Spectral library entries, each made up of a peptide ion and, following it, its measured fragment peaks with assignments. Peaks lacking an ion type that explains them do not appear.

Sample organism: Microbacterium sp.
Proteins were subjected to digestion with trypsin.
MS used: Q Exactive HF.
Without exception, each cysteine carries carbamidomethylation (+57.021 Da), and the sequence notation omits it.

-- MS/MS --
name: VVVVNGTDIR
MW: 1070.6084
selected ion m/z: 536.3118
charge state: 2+
171.149:100.0 <a2>|175.119:13.2 <y1>|199.144:93.8 <b2>|288.203:49.4 <y2>|298.212:21.3 <b3>|
313.186:3.8 <int VVN>|561.298:15.2 <y5>|675.344:44.8 <y6>|774.412:37.9 <y7>|873.481:55.2 <y8>
Reliability: very high, 99%